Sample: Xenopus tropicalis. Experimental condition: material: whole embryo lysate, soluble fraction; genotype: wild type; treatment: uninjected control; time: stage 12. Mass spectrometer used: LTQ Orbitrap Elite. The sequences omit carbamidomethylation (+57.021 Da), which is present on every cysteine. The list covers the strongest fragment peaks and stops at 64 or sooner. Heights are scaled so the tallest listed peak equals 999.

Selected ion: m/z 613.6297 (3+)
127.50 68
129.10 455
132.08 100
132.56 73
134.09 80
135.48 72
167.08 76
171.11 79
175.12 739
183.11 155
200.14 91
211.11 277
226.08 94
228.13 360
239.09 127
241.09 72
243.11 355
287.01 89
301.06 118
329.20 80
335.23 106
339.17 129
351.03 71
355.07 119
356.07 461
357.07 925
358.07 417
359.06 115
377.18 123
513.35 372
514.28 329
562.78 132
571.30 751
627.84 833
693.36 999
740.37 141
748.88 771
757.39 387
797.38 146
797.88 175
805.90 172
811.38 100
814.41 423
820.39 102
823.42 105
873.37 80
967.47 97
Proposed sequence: INQMLNS[Phospho]CERPIKR
Match confidence: 99%
Calculated mass: 1837.8692 Da | Mass error: -1.1 ppm | Observed mass: 1837.867 Da | Stretches of unproven order: I1-N2, Q3-E9, P11-K13
Assigned peaks:
127.50 68 unassigned
129.10 455 unassigned
132.08 100 unassigned
132.56 73 unassigned
134.09 80 unassigned
135.48 72 unassigned
167.08 76 unassigned
171.11 79 unassigned
175.12 739 y(1)
183.11 155 unassigned
200.14 91 a(2)
211.11 277 b(2)-NH3
226.08 94 unassigned
228.13 360 b(2)
239.09 127 unassigned
241.09 72 unassigned
243.11 355 internal NQ
287.01 89 unassigned
301.06 118 unassigned
329.20 80 unassigned
335.23 106 y(5)++
339.17 129 b(3)-NH3
351.03 71 unassigned
355.07 119 unassigned
356.07 461 unassigned
357.07 925 unassigned
358.07 417 unassigned
359.06 115 unassigned
377.18 123 unassigned
513.35 372 y(4)
514.28 329 y(8)-H3PO4++
562.78 132 unassigned
571.30 751 y(9)-H3PO4++
627.84 833 y(10)-H3PO4++
693.36 999 y(11)-H3PO4++
740.37 141 unassigned
748.88 771 unassigned
757.39 387 y(12)-H3PO4++
797.38 146 y(12)-H2O++
797.88 175 y(12)-NH3++
805.90 172 unassigned
811.38 100 unassigned
814.41 423 y(13)-H3PO4++
820.39 102 unassigned
823.42 105 unassigned
873.37 80 unassigned
967.47 97 unassigned